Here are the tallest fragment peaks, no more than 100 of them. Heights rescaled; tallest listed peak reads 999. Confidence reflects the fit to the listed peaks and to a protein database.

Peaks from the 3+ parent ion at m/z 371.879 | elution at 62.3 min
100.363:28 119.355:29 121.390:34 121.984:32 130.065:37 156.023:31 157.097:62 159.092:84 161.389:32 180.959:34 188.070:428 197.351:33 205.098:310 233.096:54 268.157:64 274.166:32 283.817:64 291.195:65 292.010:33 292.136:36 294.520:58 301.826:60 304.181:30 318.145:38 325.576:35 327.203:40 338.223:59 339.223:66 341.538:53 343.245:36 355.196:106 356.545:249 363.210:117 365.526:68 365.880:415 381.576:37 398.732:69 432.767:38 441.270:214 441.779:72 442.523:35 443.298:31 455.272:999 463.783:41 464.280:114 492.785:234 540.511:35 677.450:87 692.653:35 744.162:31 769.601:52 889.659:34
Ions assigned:
205.098	y1+
441.270	y7++
233.096	b2+
363.210	b6++
398.732	b7++
455.272	b8++
365.880	precursor-H2O+++
159.092	immonium W
Assignment: TMKKVHALW [0.95]
Elemental formula: C52H84N14O11S
Theoretical neutral mass: 1112.6165 Da
Intensity explained: 44%
Bonds covered: 4 of 8
Measured neutral mass: 1112.615 Da

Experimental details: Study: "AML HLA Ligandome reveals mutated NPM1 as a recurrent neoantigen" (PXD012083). Origin (species): Homo sapiens. Recorded for this sample: material: peripheral blood mononuclear cells; clinical group: acute myeloid leukemia; extract: HLA-bound peptides (immunoprecipitation). Proteolytic digestion was not part of the sample preparation. For these spectra the fragmentation method was CID.